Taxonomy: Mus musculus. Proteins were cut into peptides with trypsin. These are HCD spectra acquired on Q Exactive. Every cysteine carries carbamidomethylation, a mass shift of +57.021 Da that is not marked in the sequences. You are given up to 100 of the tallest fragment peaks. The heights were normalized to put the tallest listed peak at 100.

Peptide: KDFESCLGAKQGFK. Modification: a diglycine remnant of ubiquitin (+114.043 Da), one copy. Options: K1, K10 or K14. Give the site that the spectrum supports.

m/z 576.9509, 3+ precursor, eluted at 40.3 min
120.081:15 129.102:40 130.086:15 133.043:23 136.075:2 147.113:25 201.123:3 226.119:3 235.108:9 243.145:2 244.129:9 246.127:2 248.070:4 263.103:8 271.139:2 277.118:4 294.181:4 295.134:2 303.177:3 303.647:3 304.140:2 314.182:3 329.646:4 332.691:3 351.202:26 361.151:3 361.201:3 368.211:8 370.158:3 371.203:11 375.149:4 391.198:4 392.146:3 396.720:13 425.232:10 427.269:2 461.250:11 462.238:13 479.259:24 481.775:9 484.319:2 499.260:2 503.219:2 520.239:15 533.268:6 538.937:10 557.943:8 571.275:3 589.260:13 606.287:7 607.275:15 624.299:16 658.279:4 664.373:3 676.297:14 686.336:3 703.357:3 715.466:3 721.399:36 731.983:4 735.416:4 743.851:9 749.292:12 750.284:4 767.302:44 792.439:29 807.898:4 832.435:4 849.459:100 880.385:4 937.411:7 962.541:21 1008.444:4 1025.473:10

The modification is on K10: KDFESCLGAK(+114.04)QGFK. A modification at K10 accounts for y1 at 147.113, y3 at 351.202 and y4 at 479.259, whereas one at K14 does not. Putting the modification on K10 matches y5 at 721.399, b6 at 767.302 and y7 at 849.459; putting it on K1 does not.

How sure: almost certain, 99%
Labelled peaks:
m/z 147.113: y1
m/z 294.181: y2
m/z 351.202: y3
m/z 479.259: y4
m/z 721.399: y5
m/z 361.201: y5^2
m/z 792.439: y6
m/z 396.720: y6^2
m/z 849.459: y7
m/z 425.232: y7^2
m/z 962.541: y8
m/z 481.775: y8^2
m/z 244.129: b2
m/z 391.198: b3
m/z 520.239: b4
m/z 607.275: b5
m/z 304.140: b5^2
m/z 767.302: b6
m/z 880.385: b7
m/z 937.411: b8
m/z 1008.444: b9
m/z 129.102: y1-H2O
m/z 130.086: y1-NH3
m/z 461.250: y4-H2O
m/z 462.238: y4-NH3
m/z 832.435: y7-NH3
m/z 226.119: b2-H2O
m/z 503.219: b4-NH3
m/z 589.260: b5-H2O
m/z 295.134: b5-H2O^2
m/z 749.292: b6-H2O
m/z 750.284: b6-NH3
m/z 375.149: b6-H2O^2
m/z 571.275: prec-NH3^3
m/z 235.108: internal DF-CO
m/z 248.070: internal SC
m/z 263.103: internal DF
m/z 277.118: internal FE
m/z 314.182: internal AK(+114.04)
m/z 361.151: internal SCL
m/z 371.203: internal K(+114.04)Q
m/z 392.146: internal DFE
m/z 499.260: internal GAK(+114.04)Q
m/z 120.081: imm. F
m/z 133.043: imm. C(cam)